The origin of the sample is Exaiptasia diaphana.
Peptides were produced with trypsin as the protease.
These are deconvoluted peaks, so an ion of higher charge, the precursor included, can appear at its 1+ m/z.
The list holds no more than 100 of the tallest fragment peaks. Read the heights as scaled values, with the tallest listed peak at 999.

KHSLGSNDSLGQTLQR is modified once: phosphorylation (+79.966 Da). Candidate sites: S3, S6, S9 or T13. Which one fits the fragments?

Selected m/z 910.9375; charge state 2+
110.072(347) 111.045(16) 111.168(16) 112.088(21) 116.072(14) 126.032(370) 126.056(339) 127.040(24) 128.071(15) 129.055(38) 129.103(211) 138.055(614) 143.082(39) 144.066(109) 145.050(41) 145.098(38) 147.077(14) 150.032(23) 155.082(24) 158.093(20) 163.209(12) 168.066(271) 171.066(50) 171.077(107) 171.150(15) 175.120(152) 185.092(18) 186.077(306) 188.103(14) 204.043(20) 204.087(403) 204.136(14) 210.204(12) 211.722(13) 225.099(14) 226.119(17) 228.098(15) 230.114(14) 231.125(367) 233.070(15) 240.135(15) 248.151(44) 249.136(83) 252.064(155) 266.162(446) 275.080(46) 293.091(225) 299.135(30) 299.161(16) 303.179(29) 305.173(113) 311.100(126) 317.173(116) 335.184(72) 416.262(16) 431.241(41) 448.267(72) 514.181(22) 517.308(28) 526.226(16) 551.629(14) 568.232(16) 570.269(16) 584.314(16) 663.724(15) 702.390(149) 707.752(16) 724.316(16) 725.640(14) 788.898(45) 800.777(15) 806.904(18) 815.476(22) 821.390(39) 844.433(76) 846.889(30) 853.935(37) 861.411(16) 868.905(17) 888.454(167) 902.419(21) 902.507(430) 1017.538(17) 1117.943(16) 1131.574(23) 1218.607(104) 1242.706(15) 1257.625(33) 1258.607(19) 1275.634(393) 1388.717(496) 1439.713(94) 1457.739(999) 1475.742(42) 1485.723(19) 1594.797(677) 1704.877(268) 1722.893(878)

Take y11 at 1218.607, y12 at 1275.634 and y13 at 1388.717: this evidence fits S3 and not S6. Ion(s) y8 at 902.507, y12 at 1275.634 and y13 at 1388.717: match for S3, no match for S9. Agreement with y8 at 902.507, y12 at 1275.634 and y13 at 1388.717 is found for S3 but not for T13. Answer: S3 (KHS[+79.9663]LGSNDSLGQTLQR).

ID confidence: confident
Assignments: Imm-H = 110.072 | Imm-R-NH3 = 112.088 | y1-NH3 = 158.093 | y1 = 175.120 | QT internal = 230.114 | b2-H2O = 248.151 | b2-NH3 = 249.136 | b2 = 266.162 | y2 = 303.179 | b3-H3PO4 = 335.184 | y3 = 416.262 | b4-H3PO4 = 448.267 | y4 = 517.308 | y6 = 702.390 | y7 = 815.476 | b8-H3PO4 = 821.390 | y15++ = 846.889 | p-NH3++ = 902.419 | y8 = 902.507 | y9 = 1017.538 | y10 = 1131.574 | y11 = 1218.607 | y12-H2O = 1257.625 | y12-NH3 = 1258.607 | y12 = 1275.634 | y13 = 1388.717 | y14-H3PO4 = 1457.739 | y15-H3PO4 = 1594.797